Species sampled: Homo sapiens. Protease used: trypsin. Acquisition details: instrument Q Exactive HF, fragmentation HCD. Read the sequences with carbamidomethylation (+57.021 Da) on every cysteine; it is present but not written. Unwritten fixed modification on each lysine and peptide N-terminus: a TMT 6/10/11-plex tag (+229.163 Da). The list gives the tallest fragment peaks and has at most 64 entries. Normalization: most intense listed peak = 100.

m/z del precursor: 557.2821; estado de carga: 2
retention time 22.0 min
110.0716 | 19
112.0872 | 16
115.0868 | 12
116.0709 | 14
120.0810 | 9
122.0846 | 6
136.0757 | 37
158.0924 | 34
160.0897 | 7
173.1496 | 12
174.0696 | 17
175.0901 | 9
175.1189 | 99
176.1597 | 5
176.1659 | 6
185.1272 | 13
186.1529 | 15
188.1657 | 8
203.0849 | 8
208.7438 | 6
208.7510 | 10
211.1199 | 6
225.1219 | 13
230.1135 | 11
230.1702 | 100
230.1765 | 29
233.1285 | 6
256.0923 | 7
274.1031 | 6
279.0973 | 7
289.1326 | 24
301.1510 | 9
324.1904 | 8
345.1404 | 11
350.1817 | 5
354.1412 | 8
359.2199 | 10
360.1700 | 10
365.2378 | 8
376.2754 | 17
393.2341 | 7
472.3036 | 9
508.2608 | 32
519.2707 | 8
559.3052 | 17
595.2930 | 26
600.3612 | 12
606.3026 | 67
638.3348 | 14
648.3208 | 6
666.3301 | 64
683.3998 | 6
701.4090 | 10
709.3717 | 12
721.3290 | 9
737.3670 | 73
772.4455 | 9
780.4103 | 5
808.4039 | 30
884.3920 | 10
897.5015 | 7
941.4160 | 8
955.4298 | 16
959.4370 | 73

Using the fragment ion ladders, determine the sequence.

The precursor, m/z 557.2821 with charge state 2+, has neutral mass 1112.550 Da.

Here is the y series, read from the C-terminus and starting from water plus a proton (19.018):
y1 175.1189: +156.1011 = R
y(n) 519.2707: +344.1518 = a stretch that the mass alone does not identify
y(n) 606.3026: +87.0319 = S
y(n) 721.3290: +115.0264 = D
MH+ exceeds the last y ion by 392.23, corresponding to Y with the terminal +229.16

Reading the b ions from the N-terminus, with a proton (1.007) as the start:
b1 393.2341: +392.2268 = Y with the terminal +229.16
b2 508.2608: +115.0267 = D
b3 595.2930: +87.0322 = S
b4 666.3301: +71.0371 = A
b5 737.3670: +71.0369 = A
b6 808.4039: +71.0369 = A
Between the last b ion and the whole peptide (MH+ - H2O): 287.14 = a gap that may be M + R, or T + W (this step gives no order)

Between the cleavages of b 808.4039 and y 175.1189, by the precursor mass: 131.04 = M

Answer: the peptide is YDSAAAMR, with calculated mass 1112.549 Da.

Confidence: 0.99
Annotation:
112.0872	Imm-R-NH3
136.0757	Imm-Y
158.0924	y1-NH3
175.0901	internal AM-CO
175.1189	y1
203.0849	internal AM
230.1135	internal SAA
230.1702	cleaved tag
256.0923	internal DSA-H2O
274.1031	internal DSA
289.1326	y2-NH3
301.1510	internal SAAA
345.1404	internal DSAA
360.1700	y3-NH3
365.2378	a1
393.2341	b1
508.2608	b2
519.2707	y5
595.2930	b3
606.3026	y6
638.3348	a4
648.3208	b4-H2O
666.3301	b4
709.3717	a5
721.3290	y7
737.3670	b5
780.4103	a6
808.4039	b6